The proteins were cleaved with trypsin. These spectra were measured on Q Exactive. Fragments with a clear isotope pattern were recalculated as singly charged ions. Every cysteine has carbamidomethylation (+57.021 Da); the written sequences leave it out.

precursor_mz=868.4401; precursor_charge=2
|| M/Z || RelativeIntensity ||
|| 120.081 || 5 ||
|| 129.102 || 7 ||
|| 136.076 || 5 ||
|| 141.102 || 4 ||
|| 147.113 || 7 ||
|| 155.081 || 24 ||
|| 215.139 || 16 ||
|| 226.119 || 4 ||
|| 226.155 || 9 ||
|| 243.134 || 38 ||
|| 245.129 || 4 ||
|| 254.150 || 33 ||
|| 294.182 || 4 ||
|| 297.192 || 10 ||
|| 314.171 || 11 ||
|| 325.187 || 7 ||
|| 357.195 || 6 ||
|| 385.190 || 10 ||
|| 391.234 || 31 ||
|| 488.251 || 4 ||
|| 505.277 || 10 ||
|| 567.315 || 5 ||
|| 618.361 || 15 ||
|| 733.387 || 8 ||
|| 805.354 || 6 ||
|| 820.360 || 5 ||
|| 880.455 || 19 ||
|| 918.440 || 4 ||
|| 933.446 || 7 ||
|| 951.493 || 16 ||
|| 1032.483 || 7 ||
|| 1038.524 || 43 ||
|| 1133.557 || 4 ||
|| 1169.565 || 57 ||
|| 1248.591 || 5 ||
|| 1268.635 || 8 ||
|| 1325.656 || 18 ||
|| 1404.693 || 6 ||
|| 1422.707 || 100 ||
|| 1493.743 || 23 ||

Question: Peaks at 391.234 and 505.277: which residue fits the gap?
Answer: That is a gap of 114.043, so it matches asparagine (N) (residue mass 114.043).

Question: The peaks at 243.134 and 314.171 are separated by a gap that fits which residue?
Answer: The spacing of 71.037 matches alanine (A), whose residue mass is 71.037.

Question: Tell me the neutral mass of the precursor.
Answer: Using (m/z − 1.00728) × 2, the mass is 1734.866 Da.

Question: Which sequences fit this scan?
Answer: LEAPGVMSAFDLNPFK, high

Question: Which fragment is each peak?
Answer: 147.11 y1 | 294.18 y2 | 391.23 y3 | 505.28 y4 | 618.36 y5 | 733.39 y6 | 880.46 y7 | 951.49 y8 | 1038.52 y9 | 1169.57 y10 | 1268.64 y11 | 1325.66 y12 | 1422.71 y13 | 1493.74 y14 | 243.13 b2 | 314.17 b3 | 567.32 b6 | 129.10 y1-H2O | 488.25 y4-NH3 | 1404.69 y13-H2O | 215.14 a2 | 155.08 internal-PG | 226.12 internal-APG | 245.13 internal-PF | 254.15 internal-PGV | 325.19 internal-LNP | 385.19 internal-PGVM | 120.08 imm(F)

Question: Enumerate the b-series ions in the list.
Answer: b2, b3 and b6.